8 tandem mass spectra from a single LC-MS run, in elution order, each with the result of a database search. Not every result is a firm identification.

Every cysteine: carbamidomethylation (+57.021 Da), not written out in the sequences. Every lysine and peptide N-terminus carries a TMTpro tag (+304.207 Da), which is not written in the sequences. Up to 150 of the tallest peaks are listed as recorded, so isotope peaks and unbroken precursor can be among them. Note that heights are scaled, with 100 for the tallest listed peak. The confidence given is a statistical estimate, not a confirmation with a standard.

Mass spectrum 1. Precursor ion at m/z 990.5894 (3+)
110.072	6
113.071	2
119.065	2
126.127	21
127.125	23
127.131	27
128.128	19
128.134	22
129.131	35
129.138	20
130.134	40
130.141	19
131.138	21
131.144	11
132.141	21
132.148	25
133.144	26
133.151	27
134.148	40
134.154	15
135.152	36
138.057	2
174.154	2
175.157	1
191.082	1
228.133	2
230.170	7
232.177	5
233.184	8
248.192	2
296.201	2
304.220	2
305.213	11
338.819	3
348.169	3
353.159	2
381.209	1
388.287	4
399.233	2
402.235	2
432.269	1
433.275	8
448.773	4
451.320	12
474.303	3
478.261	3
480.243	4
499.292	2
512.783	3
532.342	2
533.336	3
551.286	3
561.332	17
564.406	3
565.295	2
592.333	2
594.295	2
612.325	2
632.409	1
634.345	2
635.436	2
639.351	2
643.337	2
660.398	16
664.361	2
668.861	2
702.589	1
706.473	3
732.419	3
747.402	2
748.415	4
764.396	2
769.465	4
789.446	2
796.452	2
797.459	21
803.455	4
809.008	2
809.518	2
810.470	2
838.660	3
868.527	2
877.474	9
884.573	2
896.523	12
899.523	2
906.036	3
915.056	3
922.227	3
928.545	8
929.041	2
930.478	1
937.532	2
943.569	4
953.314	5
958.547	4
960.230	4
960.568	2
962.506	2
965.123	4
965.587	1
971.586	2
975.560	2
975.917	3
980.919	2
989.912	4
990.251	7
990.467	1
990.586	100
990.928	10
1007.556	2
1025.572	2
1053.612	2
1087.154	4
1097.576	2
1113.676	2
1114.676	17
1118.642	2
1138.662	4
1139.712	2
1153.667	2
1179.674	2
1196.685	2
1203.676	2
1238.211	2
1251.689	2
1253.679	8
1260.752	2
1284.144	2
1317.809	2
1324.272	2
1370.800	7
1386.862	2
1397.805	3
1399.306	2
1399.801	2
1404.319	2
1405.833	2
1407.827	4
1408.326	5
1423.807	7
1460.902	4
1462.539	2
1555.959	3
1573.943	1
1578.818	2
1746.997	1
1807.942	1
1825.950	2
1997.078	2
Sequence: QQVHVELDVAKPDLT(-h2o)AALK
Match confidence: tentative, 50%
Alternatives: QQVHVELDVAKPD(-h2o)LTAALK - doubtful, 35%
Positional isomers that this scan does not fully resolve.
Annotation (top candidate): imm(H) = 110.072, tag reporter = 126.127, tag reporter = 127.125, tag reporter = 127.131, tag reporter = 128.128, tag reporter = 128.134, tag reporter = 129.131, tag reporter = 129.138, tag reporter = 130.134, tag reporter = 130.141, tag reporter = 131.138, tag reporter = 131.144, tag reporter = 132.141, tag reporter = 132.148, tag reporter = 133.144, tag reporter = 133.151, tag reporter = 134.148, tag reporter = 134.154, tag reporter = 135.152, internal QV = 228.133, intact tag = 305.213, b(4)²⁺ = 399.233, b(1) = 433.275, b(5)²⁺ = 448.773, y(1) = 451.320, internal PDLT(-h2o)A = 480.243, a(2) = 533.336, internal PDLT(-h2o)AA = 551.286, b(2) = 561.332, y(2) = 564.406, a(3) = 632.409, y(3) = 635.436, b(3) = 660.398, y(4) = 706.473, a(4) = 769.465, b(4) = 797.459, y(10)²⁺ = 809.518, a(5) = 868.527, y(6)-H2O = 884.573, b(5) = 896.523, b(11)²⁺ = 928.545, b(11)²⁺ M+1 = 929.041, precursor³⁺ = 990.586, precursor³⁺ M+1 = 990.928, b(6)-H2O = 1007.556, b(6) = 1025.572, y(15)²⁺ = 1087.154, y(8) = 1114.676, b(7) = 1138.662, y(17)-NH3²⁺ = 1196.685, b(17)²⁺ = 1203.676, b(8) = 1253.679, y(18)-NH3²⁺ = 1260.752, b(10) = 1423.807

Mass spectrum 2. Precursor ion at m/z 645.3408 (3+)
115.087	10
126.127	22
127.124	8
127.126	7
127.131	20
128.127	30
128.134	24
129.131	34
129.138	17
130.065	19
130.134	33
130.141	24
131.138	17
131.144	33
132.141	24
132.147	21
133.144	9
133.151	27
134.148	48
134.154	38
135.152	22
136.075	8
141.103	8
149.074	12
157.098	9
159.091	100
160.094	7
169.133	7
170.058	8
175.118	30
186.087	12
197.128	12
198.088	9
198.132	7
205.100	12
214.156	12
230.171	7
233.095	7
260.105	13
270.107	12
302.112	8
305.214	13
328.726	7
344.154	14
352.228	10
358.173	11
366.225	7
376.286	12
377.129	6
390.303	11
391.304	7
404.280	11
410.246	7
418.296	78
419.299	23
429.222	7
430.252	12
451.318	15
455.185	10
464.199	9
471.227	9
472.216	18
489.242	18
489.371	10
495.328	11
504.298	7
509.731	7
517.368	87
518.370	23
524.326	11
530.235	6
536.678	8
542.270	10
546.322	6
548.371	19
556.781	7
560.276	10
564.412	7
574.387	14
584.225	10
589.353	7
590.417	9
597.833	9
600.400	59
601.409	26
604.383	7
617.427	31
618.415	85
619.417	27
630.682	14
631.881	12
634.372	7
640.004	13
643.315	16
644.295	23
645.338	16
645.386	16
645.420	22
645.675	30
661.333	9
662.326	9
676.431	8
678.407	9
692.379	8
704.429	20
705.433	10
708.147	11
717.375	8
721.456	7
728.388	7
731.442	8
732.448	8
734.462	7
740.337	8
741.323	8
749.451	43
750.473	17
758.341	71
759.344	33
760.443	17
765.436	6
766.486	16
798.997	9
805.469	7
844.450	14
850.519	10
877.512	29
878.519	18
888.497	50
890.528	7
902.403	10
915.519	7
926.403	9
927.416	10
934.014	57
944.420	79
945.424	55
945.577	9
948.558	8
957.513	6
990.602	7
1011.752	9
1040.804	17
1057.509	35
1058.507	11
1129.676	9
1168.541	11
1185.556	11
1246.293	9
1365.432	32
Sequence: LVTMQIWDT(-h2o)AGQER
Match confidence: leaning, 80%
Alternatives: LVTMQIWD(-h2o)TAGQER - doubtful, 10%
Positional isomers that this scan does not fully resolve.
Annotation (top candidate): tag reporter = 126.127, tag reporter = 127.124, tag reporter = 127.126, tag reporter = 127.131, tag reporter = 128.127, tag reporter = 128.134, tag reporter = 129.131, tag reporter = 129.138, tag reporter = 130.134, tag reporter = 130.141, tag reporter = 131.138, tag reporter = 131.144, tag reporter = 132.141, tag reporter = 132.147, tag reporter = 133.144, tag reporter = 133.151, tag reporter = 134.148, tag reporter = 134.154, tag reporter = 135.152, imm(W) = 159.091, imm(W) M+1 = 160.094, y(1) = 175.118, internal GQ = 186.087, internal TM-CO = 205.100, internal TM = 233.095, internal MQ = 260.105, internal DT(-h2o)A = 270.107, internal WD = 302.112, intact tag = 305.214, a(1) = 390.303, b(1) = 418.296, b(1) M+1 = 419.299, y(8)-NH3²⁺ = 464.199, y(4)-H2O = 471.227, y(4)-NH3 = 472.216, y(4) = 489.242, a(2) = 489.371, b(2) = 517.368, b(2) M+1 = 518.370, y(5)-H2O = 542.270, y(5) = 560.276, a(3) = 590.417, b(3)-H2O = 600.400, b(3)-H2O M+1 = 601.409, b(3) = 618.415, b(3) M+1 = 619.417, y(6) = 643.315, precursor³⁺ = 645.338, precursor³⁺ M+1 = 645.675, a(4) = 721.456, b(4)-H2O = 731.442, b(4)-H2O M+1 = 732.448, y(7)-H2O = 740.337, y(7)-NH3 = 741.323, b(4) = 749.451, y(7) = 758.341, y(7) M+1 = 759.344, b(5) = 877.512, b(5) M+1 = 878.519, y(8)-H2O = 926.403, y(8) = 944.420, y(8) M+1 = 945.424, b(6) = 990.602, y(9) = 1057.509, y(9) M+1 = 1058.507, y(10)-NH3 = 1168.541, y(10) = 1185.556

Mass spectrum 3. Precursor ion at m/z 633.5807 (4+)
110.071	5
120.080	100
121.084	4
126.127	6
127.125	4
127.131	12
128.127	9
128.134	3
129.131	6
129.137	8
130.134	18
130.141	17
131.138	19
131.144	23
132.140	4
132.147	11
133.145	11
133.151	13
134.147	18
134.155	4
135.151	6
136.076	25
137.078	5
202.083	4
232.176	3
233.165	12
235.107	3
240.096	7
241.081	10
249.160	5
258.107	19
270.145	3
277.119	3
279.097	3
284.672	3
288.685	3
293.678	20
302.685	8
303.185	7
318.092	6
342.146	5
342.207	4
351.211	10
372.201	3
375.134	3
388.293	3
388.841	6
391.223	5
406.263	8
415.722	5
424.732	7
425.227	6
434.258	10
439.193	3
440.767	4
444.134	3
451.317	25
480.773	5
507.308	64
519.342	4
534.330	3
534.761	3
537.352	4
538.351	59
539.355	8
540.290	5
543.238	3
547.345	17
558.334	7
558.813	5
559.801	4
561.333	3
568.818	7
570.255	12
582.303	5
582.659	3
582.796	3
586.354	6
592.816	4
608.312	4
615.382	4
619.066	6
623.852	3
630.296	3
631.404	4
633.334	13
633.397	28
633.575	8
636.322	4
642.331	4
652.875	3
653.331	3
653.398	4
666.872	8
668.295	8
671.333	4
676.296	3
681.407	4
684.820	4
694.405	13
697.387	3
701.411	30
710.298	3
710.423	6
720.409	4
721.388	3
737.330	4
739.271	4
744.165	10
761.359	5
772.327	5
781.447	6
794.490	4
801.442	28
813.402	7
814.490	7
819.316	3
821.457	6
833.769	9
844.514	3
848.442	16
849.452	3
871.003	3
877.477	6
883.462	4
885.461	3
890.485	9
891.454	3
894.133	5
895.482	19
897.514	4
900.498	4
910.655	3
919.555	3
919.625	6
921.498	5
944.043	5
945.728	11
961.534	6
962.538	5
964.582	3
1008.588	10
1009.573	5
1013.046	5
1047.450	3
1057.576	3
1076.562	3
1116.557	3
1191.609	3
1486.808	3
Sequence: TTPPM(ox)LDSDGSFFLYSK via the M+1 peak
Match confidence: leaning, 80%
Alternatives: TTPP(ox)MLDSDGSFFLYSK via the M+1 peak - doubtful, 20%
Positional isomers that this scan does not fully resolve.
Annotation (top candidate): imm(F) = 120.080, imm(F) M+1 = 121.084, tag reporter = 126.127, tag reporter = 127.125, tag reporter = 127.131, tag reporter = 128.127, tag reporter = 128.134, tag reporter = 129.131, tag reporter = 129.137, tag reporter = 130.134, tag reporter = 130.141, tag reporter = 131.138, tag reporter = 131.144, tag reporter = 132.140, tag reporter = 132.147, tag reporter = 133.145, tag reporter = 133.151, tag reporter = 134.147, tag reporter = 134.155, tag reporter = 135.151, imm(Y) = 136.076, imm(Y) M+1 = 137.078, internal DSD = 318.092, internal PPM(ox) = 342.146, y(3)-H2O²⁺ = 342.207, y(3)²⁺ = 351.211, b(1) = 406.263, internal GSFF = 439.193, y(1) = 451.317, b(2) = 507.308, y(2) = 538.351, y(2) M+1 = 539.355, internal PPM(ox)LD = 570.255, b(3)-H2O = 586.354, b(4) = 701.411, y(4) = 814.490, b(5) = 848.442, b(5) M+1 = 849.452, b(6) = 961.534, b(6) M+1 = 962.538, b(7) = 1076.562

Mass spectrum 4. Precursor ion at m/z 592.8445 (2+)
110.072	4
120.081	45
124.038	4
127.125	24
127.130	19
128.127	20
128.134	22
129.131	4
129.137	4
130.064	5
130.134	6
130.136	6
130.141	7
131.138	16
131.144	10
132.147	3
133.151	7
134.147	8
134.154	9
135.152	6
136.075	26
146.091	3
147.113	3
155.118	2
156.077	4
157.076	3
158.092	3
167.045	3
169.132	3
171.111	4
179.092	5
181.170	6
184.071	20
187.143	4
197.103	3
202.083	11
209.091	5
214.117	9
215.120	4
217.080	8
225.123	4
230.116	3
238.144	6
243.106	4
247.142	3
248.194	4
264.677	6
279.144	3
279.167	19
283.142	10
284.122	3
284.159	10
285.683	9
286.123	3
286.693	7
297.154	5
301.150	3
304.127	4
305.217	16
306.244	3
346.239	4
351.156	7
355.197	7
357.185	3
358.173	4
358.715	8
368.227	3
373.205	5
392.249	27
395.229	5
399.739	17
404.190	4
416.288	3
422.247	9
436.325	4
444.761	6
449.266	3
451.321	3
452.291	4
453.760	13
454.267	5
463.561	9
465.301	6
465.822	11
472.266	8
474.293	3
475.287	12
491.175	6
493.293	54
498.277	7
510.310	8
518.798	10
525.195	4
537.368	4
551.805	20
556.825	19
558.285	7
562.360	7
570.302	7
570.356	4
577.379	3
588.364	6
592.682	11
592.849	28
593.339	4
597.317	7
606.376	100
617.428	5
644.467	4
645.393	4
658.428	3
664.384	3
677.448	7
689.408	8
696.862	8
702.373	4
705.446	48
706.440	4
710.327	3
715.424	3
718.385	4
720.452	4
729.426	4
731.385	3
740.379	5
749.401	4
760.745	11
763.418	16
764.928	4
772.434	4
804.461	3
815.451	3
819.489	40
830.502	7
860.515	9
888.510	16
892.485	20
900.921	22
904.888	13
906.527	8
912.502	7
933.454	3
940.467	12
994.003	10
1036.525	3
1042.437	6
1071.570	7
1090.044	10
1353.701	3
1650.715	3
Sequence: STLVNSLF
Match confidence: fairly confident, 95%
Alternatives: none found
Annotation: imm(F) = 120.081, tag reporter = 127.125, tag reporter = 127.130, tag reporter = 128.127, tag reporter = 128.134, tag reporter = 129.131, tag reporter = 129.137, tag reporter = 130.134, tag reporter = 130.136, tag reporter = 130.141, tag reporter = 131.138, tag reporter = 131.144, tag reporter = 132.147, tag reporter = 133.151, tag reporter = 134.147, tag reporter = 134.154, tag reporter = 135.152, y(2) = 279.167, internal VNS-H2O = 283.142, internal VNS = 301.150, intact tag = 305.217, b(1) = 392.249, a(2) = 465.301, b(2)-H2O = 475.287, b(2) = 493.293, b(3)-H2O = 588.364, precursor²⁺ = 592.849, b(3) = 606.376, a(4) = 677.448, b(4) = 705.446, b(5) = 819.489, b(6)-H2O = 888.510, b(6) = 906.527

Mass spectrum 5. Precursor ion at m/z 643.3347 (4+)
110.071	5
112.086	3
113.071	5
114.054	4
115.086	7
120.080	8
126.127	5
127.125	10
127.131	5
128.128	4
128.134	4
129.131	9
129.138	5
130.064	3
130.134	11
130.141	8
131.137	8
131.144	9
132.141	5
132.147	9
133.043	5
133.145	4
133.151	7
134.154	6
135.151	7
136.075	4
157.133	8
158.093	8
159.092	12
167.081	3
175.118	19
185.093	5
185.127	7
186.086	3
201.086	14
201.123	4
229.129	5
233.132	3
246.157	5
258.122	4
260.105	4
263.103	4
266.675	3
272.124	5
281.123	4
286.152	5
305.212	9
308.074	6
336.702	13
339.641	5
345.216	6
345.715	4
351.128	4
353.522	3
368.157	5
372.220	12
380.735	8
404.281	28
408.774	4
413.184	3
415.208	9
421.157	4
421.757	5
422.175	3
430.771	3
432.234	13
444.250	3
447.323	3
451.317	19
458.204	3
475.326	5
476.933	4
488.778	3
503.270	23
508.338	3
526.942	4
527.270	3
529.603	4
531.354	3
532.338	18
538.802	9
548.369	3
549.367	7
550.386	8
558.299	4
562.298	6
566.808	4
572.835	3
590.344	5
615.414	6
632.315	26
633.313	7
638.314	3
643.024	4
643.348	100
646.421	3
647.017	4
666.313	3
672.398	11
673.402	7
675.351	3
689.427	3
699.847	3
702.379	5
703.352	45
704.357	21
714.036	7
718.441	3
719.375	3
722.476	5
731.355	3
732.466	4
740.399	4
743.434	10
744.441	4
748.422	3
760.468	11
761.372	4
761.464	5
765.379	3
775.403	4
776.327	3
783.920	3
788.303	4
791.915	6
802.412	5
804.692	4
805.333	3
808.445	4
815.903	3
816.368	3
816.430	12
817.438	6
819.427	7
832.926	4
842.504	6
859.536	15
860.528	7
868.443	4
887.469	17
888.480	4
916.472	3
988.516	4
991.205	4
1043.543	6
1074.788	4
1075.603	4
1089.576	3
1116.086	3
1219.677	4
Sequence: VQ(deam)RAVCM(ox)LSNTTAIAEAWAR via the M+1 peak
Match confidence: fairly confident, 90%
Alternatives: none found
Annotation: imm(R-NH3) = 112.086, tag reporter = 126.127, tag reporter = 127.125, tag reporter = 127.131, tag reporter = 128.128, tag reporter = 128.134, tag reporter = 129.131, tag reporter = 129.138, tag reporter = 130.134, tag reporter = 130.141, tag reporter = 131.137, tag reporter = 131.144, tag reporter = 132.141, tag reporter = 132.147, imm(C(cam)) = 133.043, tag reporter = 133.145, tag reporter = 133.151, tag reporter = 134.154, tag reporter = 135.151, internal AI-CO = 157.133, y(1)-NH3 = 158.093, imm(W) = 159.092, y(1) = 175.118, internal AI = 185.127, internal AE = 201.086, internal LS = 201.123, y(2)-NH3 = 229.129, y(2) = 246.157, internal AW = 258.122, internal VC = 260.105, internal AEA = 272.124, internal Q(deam)R = 286.152, intact tag = 305.212, internal CM(ox) = 308.074, b(3)-NH3²⁺ = 336.702, b(3)²⁺ = 345.216, b(3)²⁺ M+1 = 345.715, b(4)-NH3²⁺ = 372.220, b(4)²⁺ = 380.735, b(1) = 404.281, y(3)-NH3 = 415.208, internal CM(ox)L = 421.157, b(5)-NH3²⁺ = 421.757, y(3) = 432.234, internal AEAW = 458.204, y(4) = 503.270, y(5) = 632.315, y(5) M+1 = 633.313, b(3)-NH3 = 672.398, b(3)-NH3 M+1 = 673.402, b(9)-NH3²⁺ = 675.351, b(3) = 689.427, y(13)²⁺ = 702.379, y(6) = 703.352, y(6) M+1 = 704.357, a(4) = 732.466, b(4)-NH3 = 743.434, b(4)-NH3 M+1 = 744.441, b(4) = 760.468, y(7) = 816.430, y(7) M+1 = 817.438, b(12)-H2O²⁺ = 832.926, b(5)-NH3 = 842.504, b(5) = 859.536, b(13)-H2O²⁺ = 868.443, y(8) = 887.469, y(8) M+1 = 888.480, y(9) = 988.516, y(10) = 1089.576

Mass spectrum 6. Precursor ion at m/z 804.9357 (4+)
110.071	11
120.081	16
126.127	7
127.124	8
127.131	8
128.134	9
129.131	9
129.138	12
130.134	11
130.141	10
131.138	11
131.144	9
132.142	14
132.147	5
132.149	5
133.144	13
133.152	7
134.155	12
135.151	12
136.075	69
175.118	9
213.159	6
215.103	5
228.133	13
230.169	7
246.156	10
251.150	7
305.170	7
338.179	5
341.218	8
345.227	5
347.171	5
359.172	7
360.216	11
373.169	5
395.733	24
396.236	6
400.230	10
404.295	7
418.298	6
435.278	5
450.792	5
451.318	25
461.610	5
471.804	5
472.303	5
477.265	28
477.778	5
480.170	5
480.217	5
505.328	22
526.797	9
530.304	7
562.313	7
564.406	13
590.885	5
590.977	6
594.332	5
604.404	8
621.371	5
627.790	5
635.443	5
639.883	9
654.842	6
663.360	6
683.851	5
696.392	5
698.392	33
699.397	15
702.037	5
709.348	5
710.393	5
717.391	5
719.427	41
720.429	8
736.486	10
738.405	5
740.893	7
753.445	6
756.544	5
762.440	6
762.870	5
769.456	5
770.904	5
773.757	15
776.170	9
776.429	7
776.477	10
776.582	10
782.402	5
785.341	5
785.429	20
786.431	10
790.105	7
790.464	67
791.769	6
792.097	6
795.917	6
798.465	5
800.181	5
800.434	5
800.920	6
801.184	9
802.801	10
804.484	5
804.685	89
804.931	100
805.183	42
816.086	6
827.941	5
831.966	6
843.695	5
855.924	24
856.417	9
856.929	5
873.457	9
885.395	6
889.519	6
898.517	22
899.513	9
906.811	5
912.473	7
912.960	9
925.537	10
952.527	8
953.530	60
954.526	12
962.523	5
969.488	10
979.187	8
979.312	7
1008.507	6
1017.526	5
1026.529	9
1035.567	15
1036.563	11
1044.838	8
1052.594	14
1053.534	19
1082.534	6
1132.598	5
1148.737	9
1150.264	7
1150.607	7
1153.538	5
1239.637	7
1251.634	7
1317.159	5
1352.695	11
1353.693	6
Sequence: SIVDAYVLLNLGDSVTTDHISPAGNIAR via the M+1 peak
Match confidence: confident, 99%
Alternatives: none found
Annotation: imm(H) = 110.071, tag reporter = 126.127, tag reporter = 127.124, tag reporter = 127.131, tag reporter = 128.134, tag reporter = 129.131, tag reporter = 129.138, tag reporter = 130.134, tag reporter = 130.141, tag reporter = 131.138, tag reporter = 131.144, tag reporter = 132.142, tag reporter = 132.147, tag reporter = 132.149, tag reporter = 133.144, tag reporter = 133.152, tag reporter = 134.155, tag reporter = 135.151, imm(Y) = 136.075, y(1) = 175.118, internal IV = 213.159, internal VD = 215.103, internal LN = 228.133, y(2) = 246.156, internal HI = 251.150, internal LLN = 341.218, internal LGDS = 373.169, b(2) = 505.328, y(5) = 530.304, b(3) = 604.404, y(7) = 698.392, y(7) M+1 = 699.397, y(14)-H2O²⁺ = 717.391, b(4) = 719.427, b(4) M+1 = 720.429, y(8) = 785.429, y(8) M+1 = 786.431, b(5) = 790.464, precursor-H2O⁴⁺ = 800.181, precursor-NH3⁴⁺ = 800.434, precursor⁴⁺ = 804.685, precursor⁴⁺ M+1 = 804.931, precursor⁴⁺ M+2 = 805.183, y(17)²⁺ = 855.924, y(9) = 898.517, y(9) M+1 = 899.513, y(18)²⁺ = 912.473, a(6) = 925.537, b(6) = 953.530, b(6) M+1 = 954.526, y(19)²⁺ = 969.488, y(20)-NH3²⁺ = 1017.526, y(10) = 1035.567, y(10) M+1 = 1036.563, b(7) = 1052.594, y(11)-H2O = 1132.598, y(12) = 1251.634, y(13) = 1352.695, y(13) M+1 = 1353.693

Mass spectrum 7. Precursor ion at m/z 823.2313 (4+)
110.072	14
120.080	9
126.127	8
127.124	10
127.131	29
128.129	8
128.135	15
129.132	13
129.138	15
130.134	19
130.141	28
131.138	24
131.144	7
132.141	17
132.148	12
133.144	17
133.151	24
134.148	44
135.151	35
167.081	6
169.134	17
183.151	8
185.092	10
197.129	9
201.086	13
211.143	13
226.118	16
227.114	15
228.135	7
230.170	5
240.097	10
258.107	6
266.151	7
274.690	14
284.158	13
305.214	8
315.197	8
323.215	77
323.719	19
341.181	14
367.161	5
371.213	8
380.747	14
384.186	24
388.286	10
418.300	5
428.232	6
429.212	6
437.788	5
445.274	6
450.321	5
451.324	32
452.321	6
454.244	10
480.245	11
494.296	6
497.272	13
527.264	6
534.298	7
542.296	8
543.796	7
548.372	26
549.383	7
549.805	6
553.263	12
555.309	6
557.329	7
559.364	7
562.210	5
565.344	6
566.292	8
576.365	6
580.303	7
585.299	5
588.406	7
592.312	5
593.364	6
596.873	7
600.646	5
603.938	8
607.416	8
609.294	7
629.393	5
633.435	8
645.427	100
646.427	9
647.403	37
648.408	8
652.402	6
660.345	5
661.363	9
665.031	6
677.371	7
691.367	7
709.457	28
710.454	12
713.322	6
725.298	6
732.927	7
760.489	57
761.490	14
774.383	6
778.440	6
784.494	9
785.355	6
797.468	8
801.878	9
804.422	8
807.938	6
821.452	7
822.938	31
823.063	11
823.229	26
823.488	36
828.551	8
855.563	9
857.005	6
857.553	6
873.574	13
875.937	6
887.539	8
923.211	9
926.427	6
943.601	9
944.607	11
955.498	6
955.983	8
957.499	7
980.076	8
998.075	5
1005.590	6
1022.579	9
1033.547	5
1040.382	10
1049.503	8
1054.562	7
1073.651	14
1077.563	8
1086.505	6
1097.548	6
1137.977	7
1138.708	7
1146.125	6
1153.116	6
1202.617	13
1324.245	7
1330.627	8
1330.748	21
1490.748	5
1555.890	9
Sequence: LASALLAEQEPQ(deam)PERLVPVSPLPPK via the M+1 peak
Match confidence: fairly confident, 85%
Alternatives: something else - doubtful, 15%
Annotation: tag reporter = 126.127, tag reporter = 127.124, tag reporter = 127.131, tag reporter = 128.129, tag reporter = 128.135, tag reporter = 129.132, tag reporter = 129.138, tag reporter = 130.134, tag reporter = 130.141, tag reporter = 131.138, tag reporter = 131.144, tag reporter = 132.141, tag reporter = 132.148, tag reporter = 133.144, tag reporter = 133.151, tag reporter = 134.148, tag reporter = 135.151, internal PVS-H2O = 266.151, y(2)²⁺ = 274.690, internal PVS = 284.158, intact tag = 305.214, y(3)²⁺ = 323.215, y(3)²⁺ M+1 = 323.719, b(1) = 418.300, y(1) = 451.324, internal PVSPL = 494.296, y(2) = 548.372, b(3) = 576.365, b(4)-H2O = 629.393, y(3) = 645.427, y(3) M+1 = 646.427, b(4) = 647.403, b(4) M+1 = 648.408, b(5) = 760.489, b(5) M+1 = 761.490, y(5) = 855.563, b(6) = 873.574, b(7) = 944.607, y(15)²⁺ = 980.076, b(8) = 1073.651, y(8) = 1138.708, b(10) = 1330.748

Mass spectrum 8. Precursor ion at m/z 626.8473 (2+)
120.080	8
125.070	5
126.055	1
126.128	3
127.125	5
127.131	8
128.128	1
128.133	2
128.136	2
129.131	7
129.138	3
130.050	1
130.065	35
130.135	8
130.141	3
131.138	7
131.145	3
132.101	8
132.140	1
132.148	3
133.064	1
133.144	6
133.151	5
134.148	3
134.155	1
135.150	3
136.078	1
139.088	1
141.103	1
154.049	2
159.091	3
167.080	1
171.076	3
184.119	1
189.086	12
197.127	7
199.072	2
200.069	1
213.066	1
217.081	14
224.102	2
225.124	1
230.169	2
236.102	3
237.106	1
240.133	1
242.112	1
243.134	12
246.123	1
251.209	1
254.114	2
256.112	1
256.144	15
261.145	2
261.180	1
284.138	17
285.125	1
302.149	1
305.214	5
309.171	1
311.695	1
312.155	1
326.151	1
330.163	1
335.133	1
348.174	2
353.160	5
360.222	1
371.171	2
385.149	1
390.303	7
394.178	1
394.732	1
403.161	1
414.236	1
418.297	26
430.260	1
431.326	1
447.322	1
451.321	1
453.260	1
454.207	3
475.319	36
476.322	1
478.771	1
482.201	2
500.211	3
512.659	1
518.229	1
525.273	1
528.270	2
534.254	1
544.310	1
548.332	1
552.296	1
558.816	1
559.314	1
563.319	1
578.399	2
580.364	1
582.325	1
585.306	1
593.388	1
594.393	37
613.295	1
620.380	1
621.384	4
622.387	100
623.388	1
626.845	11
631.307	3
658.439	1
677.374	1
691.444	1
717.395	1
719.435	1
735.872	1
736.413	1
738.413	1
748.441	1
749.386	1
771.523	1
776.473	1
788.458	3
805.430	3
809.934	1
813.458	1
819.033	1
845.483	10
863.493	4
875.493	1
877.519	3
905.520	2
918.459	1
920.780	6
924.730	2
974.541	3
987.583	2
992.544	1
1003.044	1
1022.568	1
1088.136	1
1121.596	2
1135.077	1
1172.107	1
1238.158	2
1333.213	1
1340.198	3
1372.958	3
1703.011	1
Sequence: IGFPWSEI
Match confidence: confident, 98%
Alternatives: none found
Annotation: imm(F) = 120.080, tag reporter = 126.128, tag reporter = 127.125, tag reporter = 127.131, tag reporter = 128.128, tag reporter = 128.133, tag reporter = 128.136, tag reporter = 129.131, tag reporter = 129.138, tag reporter = 130.135, tag reporter = 130.141, tag reporter = 131.138, tag reporter = 131.145, tag reporter = 132.140, tag reporter = 132.148, tag reporter = 133.144, tag reporter = 133.151, tag reporter = 134.148, tag reporter = 134.155, tag reporter = 135.150, imm(W) = 159.091, internal SE-CO = 189.086, internal SE-H2O = 199.072, internal SE = 217.081, y(2)-H2O = 243.134, internal PW-CO = 256.144, y(2) = 261.145, internal PW = 284.138, internal GFP = 302.149, intact tag = 305.214, y(3)-H2O = 330.163, y(3) = 348.174, internal PWS-H2O = 353.160, internal PWS = 371.171, internal WSE-H2O = 385.149, a(1) = 390.303, internal WSE = 403.161, b(1) = 418.297, a(2) = 447.322, b(2) = 475.319, b(2) M+1 = 476.322, internal PWSE = 500.211, y(4) = 534.254, a(3) = 594.393, y(5)-H2O = 613.295, b(3) = 622.387, b(3) M+1 = 623.388, precursor²⁺ = 626.845, y(5) = 631.307, a(4) = 691.444, b(4) = 719.435, a(5) = 877.519, b(5) = 905.520, b(6)-H2O = 974.541, b(6) = 992.544, b(7) = 1121.596

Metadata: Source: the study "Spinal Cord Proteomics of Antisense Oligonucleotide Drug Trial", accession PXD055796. The sample is from Homo sapiens. Post-mortem spinal cord tissue from C9orf72 ALS patients treated with the antisense oligonucleotide BIIB078, untreated C9orf72 ALS cases and controls was profiled by global proteomics to assess target engagement and proteome changes. Samples were TMT-multiplexed in two batches, each fractionated offline by high-pH reversed-phase chromatography. Recorded for this sample: run type: fraction series; material: spinal cord tissue; extract: high-pH reversed-phase peptide fraction; fraction: 06. Enzymatic digestion was performed using trypsin. Data were collected with HCD fragmentation on Orbitrap Astral.